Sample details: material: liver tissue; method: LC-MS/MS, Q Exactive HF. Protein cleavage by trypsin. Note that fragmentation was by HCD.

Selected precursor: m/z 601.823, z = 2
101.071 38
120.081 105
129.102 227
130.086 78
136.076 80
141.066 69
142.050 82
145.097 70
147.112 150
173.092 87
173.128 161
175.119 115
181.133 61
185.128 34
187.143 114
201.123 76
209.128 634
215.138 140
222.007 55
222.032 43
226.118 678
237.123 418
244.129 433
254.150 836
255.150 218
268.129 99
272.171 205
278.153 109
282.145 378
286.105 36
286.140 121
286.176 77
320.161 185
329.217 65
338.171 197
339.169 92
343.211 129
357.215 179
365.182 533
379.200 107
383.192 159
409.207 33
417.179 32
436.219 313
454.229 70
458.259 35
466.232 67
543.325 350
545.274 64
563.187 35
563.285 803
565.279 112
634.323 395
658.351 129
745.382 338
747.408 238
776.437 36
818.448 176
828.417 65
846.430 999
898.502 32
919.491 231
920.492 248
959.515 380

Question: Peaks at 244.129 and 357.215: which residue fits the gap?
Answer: A difference of 113.086 is observed; it matches leucine or isoleucine (L/I), residue mass 113.084.

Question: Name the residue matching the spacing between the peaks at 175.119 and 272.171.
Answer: With a residue mass of 97.053, proline (P) matches the gap of 97.052.

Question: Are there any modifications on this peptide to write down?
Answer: Yes, the peptide carries carbamylation on the N-terminus.

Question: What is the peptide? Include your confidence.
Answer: [Carbamyl]-SIITSDSLAPR
Estimated confidence: high, 99%

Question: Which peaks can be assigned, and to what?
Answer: 846.43 -> y8, 226.12 -> b2-18, 244.13 -> b2, 959.52 -> y9, 543.33 -> y5, 745.38 -> y7, 272.17 -> y2, 357.22 -> b3, 658.35 -> y6, 343.21 -> y3, 175.12 -> y1, 329.22 -> a3, 828.42 -> y8-18, 458.26 -> b4

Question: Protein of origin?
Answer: Acyl-coenzyme A synthetase ACSM5, mitochondrial (ACSM5, Q6NUN0), residues 165 to 175.

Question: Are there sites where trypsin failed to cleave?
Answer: No site was missed.